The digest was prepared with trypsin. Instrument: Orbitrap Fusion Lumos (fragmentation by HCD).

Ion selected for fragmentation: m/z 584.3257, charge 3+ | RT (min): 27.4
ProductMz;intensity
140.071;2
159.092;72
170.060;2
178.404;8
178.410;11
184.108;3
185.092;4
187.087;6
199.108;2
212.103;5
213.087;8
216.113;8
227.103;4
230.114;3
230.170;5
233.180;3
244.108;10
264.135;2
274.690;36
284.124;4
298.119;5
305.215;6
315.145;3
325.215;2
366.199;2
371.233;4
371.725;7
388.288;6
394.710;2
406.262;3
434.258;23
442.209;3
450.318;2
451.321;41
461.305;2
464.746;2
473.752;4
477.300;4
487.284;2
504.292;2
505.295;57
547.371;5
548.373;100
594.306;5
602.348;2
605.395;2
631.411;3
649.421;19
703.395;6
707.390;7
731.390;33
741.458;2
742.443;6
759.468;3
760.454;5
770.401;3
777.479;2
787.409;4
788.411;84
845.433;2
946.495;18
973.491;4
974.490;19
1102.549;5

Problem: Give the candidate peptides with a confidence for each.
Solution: [TMTpro]-EAPEGWQTPK[TMTpro]
Probability correct: 0.99
Runners-up: none in contention

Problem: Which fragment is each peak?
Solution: 451.321 [y1]; 548.373 [y2]; 274.690 [y2++]; 649.421 [y3]; 325.215 [y3++]; 777.479 [y4]; 434.258 [b1]; 505.295 [b2]; 602.348 [b3]; 731.390 [b4]; 788.411 [b5]; 974.490 [b6]; 1102.549 [b7]; 631.411 [y3-H2O]; 759.468 [y4-H2O]; 760.454 [y4-NH3]; 487.284 [b2-H2O]; 770.401 [b5-H2O]; 406.262 [a1]; 477.300 [a2]; 703.395 [a4]; 946.495 [a6]; 199.108 [int. TP]; 212.103 [int. QT-H2O]; 216.113 [int. GW-CO]; 227.103 [int. PE]; 230.114 [int. QT]; 244.108 [int. GW]; 284.124 [int. PEG]; 315.145 [int. WQ]; 159.092 [Imm-W]; 305.215 [intact tag]